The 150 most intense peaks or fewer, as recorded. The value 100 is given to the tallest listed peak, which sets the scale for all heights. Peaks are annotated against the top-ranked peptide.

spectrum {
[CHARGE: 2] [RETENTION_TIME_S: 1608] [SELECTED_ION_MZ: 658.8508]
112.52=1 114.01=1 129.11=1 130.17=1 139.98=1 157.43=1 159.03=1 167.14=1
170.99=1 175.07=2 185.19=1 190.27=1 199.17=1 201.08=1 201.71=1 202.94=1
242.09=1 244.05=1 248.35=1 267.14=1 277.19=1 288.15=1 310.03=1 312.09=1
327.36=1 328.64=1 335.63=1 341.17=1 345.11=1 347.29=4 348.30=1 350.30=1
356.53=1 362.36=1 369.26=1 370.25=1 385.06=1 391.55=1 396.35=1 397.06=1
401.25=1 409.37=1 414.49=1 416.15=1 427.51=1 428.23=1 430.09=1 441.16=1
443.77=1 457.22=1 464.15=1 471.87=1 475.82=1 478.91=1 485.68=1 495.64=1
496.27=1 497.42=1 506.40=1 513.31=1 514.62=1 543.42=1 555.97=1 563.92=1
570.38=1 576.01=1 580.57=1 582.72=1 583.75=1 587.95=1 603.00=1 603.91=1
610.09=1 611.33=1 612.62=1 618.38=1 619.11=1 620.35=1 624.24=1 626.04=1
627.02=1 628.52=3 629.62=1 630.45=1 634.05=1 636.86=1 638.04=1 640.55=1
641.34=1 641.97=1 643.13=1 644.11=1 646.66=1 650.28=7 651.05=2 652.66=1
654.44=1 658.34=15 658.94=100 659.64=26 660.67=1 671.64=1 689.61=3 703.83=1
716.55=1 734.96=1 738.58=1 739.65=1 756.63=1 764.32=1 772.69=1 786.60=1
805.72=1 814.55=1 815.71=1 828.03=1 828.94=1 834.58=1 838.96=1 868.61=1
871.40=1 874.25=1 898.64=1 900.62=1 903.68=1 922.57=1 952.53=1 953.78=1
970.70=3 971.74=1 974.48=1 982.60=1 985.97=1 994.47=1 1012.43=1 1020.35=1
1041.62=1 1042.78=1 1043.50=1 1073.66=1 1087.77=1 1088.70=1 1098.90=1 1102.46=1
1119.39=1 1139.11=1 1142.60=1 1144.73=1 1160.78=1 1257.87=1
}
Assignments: [(175.07, "y(1) +R"), (347.29, "y(3) +AT"), (689.61, "y(6) +QVD"), (1073.66, "y(10)"), (513.31, "b(5)"), (628.52, "b(6) +D"), (756.63, "b(7) +Q"), (970.70, "b(9) +VD"), (1041.62, "b(10) +A"), (1142.60, "b(11) +T"), (396.35, "b(4)-H2O"), (952.53, "b(9)-H2O"), (129.11, "a(1)"), (650.28, "precursor-H2O++"), (629.62, "b(6) 13C"), (971.74, "b(9) 13C"), (1042.78, "b(10) 13C")]
Best candidate: RSGIVDQVDATR
Match confidence: confident, 99%
Theoretical neutral mass: 1315.6844 Da
Share of listed intensity explained: 13%
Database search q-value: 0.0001
Protein: DNA-directed RNA polymerase subunit beta (rpoB, A9W8N8)
Protein positions: 728-739
Organism: Methylorubrum extorquens
Precursor neutral mass: 1315.687 Da
Order taken from the database: R1-S2, G3-V5, V8-D9

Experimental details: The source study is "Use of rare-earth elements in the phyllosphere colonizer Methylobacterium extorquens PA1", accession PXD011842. Source organism: Methylorubrum extorquens PA1. Cells lysed in 8 M urea by sonication, reduced with TCEP, alkylated with iodoacetamide, trypsin-digested, C18-desalted; nanoLC on a 50 cm EASY-Spray C18 column, Orbitrap Fusion DDA top-speed with HCD and ion-trap MS2. Sample conditions: strain: PA1; material: bacterial cells. enzyme=trypsin. MS2 spectra: HCD, acquired on Orbitrap Fusion. The fragment scans are low resolution (about ±0.5 m/z).